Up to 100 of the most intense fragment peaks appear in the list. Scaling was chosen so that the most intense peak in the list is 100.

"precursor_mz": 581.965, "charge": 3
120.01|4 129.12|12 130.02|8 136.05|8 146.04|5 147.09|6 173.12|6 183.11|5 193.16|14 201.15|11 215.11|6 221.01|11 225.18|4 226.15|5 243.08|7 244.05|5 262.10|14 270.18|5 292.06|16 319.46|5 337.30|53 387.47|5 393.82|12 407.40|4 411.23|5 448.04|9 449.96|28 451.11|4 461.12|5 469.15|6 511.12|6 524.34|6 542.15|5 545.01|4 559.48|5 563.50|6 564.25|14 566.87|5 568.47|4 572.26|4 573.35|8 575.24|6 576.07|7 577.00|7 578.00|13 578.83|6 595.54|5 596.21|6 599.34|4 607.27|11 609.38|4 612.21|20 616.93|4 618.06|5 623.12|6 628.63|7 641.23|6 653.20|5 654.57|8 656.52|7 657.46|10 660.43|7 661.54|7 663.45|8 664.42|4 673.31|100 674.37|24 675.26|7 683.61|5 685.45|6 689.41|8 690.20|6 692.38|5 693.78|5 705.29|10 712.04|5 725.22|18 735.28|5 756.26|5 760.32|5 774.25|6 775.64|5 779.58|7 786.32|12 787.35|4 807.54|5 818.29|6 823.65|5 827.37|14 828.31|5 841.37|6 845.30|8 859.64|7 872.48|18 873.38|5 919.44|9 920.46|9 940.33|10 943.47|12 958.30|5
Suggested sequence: EVTETVDALLPQEGSR
ID confidence: high
PTMs: none
Matched intensity: 31%
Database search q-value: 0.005
From protein: Histone acetyltransferase KAT6B (Kat6b, Q8BRB7)
Position in protein: 1112-1127
Taxon: Mus musculus
Annotated peaks:
m/z 262.10: y2
m/z 448.04: y4
m/z 673.31: y6
m/z 337.30: y6 2+
m/z 786.32: y7
m/z 393.82: y7 2+
m/z 774.25: b7
m/z 845.30: b8
m/z 827.37: b8-H2O
m/z 940.33: b9-H2O
m/z 201.15: a2
m/z 674.37: y6 isotope
m/z 787.35: y7 isotope
m/z 828.31: b8-H2O isotope

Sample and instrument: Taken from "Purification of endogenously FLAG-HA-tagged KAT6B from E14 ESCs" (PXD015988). The material is from Mus musculus. Digestion enzyme: trypsin. The instrument was Orbitrap Fusion Lumos, and the fragmentation method was HCD. Fragment tolerance: 0.5 m/z.